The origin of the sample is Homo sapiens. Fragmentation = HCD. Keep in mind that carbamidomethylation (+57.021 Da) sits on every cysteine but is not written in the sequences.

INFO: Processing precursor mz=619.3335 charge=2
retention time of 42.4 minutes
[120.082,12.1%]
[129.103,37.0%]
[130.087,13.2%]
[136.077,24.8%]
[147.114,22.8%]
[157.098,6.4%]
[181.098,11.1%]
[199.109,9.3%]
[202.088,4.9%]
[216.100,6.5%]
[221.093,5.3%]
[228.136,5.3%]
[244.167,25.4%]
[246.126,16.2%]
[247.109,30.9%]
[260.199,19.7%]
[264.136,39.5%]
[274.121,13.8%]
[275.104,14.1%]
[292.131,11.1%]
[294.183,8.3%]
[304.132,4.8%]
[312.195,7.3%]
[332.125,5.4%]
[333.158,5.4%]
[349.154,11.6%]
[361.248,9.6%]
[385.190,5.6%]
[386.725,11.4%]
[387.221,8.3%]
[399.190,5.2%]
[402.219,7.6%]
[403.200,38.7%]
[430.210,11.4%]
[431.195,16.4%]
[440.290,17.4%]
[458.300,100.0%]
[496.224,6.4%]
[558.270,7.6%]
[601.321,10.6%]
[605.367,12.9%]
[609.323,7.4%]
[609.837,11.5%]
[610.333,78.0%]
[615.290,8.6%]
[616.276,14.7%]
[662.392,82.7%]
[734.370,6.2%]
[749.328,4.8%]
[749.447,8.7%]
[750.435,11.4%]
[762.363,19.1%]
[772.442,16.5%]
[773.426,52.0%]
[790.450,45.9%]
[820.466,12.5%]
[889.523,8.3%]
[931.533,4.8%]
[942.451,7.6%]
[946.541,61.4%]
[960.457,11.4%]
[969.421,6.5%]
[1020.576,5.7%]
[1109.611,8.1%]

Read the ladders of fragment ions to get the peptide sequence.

Precursor record: m/z 619.3335 | charge 2+ | neutral mass 1236.652 Da.

The y ladder begins at 19.018 (water plus a proton) and is read from the C-terminus:
y1 147.114: +128.096 = K
y2 260.199: +113.085 = L/I
y3 361.248: +101.049 = T
y4 458.300: +97.052 = P
y5 605.367: +147.067 = F
y6 662.392: +57.025 = G
y7 790.450: +128.058 = Q
y8 889.523: +99.073 = V
y9 946.541: +57.018 = G
y10 1109.611: +163.070 = Y
Whole peptide (MH+) minus the last y ion: 128.05 = Q

b-ion ladder, read starting at the N-terminus, from a single proton (1.007):
b2 292.131: +291.124 = a gap that may be Q + Y (this step gives no order)
b3 349.154: +57.023 = G

Spectrum assigned to QYGVQGFPTIK (calc. 1236.650 Da). The steps do not tell L from I, so the letters chosen there are not shown by the ladders.

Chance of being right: 0.99
Fragment matches:
  120.082 immonium F
  129.103 y1-H2O
  130.087 y1-NH3
  136.077 immonium Y
  147.114 y1
  157.098 int. GV
  181.098 int. PT-H2O
  199.109 int. PT
  221.093 int. YG
  228.136 int. VQ
  260.199 y2
  264.136 a2
  274.121 b2-H2O
  275.104 b2-NH3
  292.131 b2
  294.183 y5-H2O^2
  312.195 int. PTI
  332.125 b3-NH3
  333.158 int. QGF
  349.154 b3
  361.248 y3
  386.725 y7-H2O^2
  403.200 int. GFPT
  430.210 b4-H2O
  431.195 b4-NH3
  440.290 y4-H2O
  458.300 y4
  558.270 b5-H2O
  605.367 y5
  610.333 parent-H2O^2
  615.290 b6-H2O
  616.276 b6-NH3
  662.392 y6
  762.363 b7-H2O
  772.442 y7-H2O
  773.426 y7-NH3
  790.450 y7
  889.523 y8
  946.541 y9
  960.457 b9-H2O
  1109.611 y10